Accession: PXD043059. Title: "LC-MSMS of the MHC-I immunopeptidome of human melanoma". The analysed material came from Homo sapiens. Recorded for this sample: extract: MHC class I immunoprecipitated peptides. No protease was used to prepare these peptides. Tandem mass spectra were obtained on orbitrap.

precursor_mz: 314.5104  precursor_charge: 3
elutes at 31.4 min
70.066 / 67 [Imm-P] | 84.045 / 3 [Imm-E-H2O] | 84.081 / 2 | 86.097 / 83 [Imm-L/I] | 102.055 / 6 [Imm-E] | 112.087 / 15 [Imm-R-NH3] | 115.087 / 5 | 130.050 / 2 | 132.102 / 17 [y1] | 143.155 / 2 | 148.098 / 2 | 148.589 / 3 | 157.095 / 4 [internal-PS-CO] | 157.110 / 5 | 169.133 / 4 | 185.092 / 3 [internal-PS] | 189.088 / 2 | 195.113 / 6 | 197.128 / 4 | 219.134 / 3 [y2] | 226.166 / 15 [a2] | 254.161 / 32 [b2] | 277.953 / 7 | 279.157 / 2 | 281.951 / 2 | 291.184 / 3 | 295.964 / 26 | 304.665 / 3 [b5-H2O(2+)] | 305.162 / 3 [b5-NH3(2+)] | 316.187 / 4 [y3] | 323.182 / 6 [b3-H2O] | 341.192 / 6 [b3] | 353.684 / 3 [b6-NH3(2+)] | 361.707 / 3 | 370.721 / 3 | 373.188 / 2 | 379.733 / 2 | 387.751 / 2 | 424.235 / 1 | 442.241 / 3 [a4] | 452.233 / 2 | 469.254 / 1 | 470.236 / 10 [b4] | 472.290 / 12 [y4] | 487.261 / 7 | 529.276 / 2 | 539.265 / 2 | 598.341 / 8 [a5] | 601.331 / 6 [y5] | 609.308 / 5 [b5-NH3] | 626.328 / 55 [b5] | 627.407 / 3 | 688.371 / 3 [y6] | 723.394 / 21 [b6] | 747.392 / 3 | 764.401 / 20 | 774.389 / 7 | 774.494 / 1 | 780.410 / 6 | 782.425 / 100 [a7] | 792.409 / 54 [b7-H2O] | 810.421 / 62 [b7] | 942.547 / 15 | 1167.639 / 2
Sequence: RPSERPSL (99%)
Modifications: none
Intensity explained: 79%
Bonds covered: 6 of 7
Source protein: Serine/threonine-protein kinase pim-3 (PIM3, Q86V86)
Organism: Homo sapiens
Precursor neutral mass: 940.509 Da
Order taken from the database: R1-P2